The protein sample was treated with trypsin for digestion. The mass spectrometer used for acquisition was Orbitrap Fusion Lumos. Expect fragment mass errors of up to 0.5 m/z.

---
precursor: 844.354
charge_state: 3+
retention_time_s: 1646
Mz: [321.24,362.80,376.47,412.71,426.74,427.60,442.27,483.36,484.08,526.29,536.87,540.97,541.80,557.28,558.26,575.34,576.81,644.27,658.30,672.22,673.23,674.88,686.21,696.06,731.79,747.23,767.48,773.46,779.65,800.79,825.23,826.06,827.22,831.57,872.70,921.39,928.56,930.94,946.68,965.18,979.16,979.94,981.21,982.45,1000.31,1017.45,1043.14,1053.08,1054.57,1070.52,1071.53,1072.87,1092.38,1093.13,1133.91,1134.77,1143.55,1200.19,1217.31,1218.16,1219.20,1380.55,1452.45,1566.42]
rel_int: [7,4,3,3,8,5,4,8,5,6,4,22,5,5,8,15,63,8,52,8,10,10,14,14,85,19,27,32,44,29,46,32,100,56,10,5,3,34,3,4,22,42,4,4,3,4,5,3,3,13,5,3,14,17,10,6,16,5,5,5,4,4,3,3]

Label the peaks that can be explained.
mz,ion
575.34,y5
1070.52,y9
1217.31,y10
1380.55,y11
1566.42,y13
426.74,b6++
483.36,b7++
540.97,b8++
658.30,b10++
731.79,b11++
921.39,b14++
979.16,b15++
1092.38,b17++
557.28,y5-H2O
558.26,y5-NH3
672.22,y6-H2O
673.23,y6-NH3
773.46,y7-H3PO4
982.45,y8-NH3
872.70,b14-H3PO4++
1043.14,b17-H3PO4++
1133.91,b18-H2O++ or b18-NH3++
1071.53,y9 M+1

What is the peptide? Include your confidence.
(+229.16)-GHLDAELDAYM(+15.99)AQT(+79.97)DPETND 95%

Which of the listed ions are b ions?
b6, b7, b8, b10, b11, b14, b15 and b17.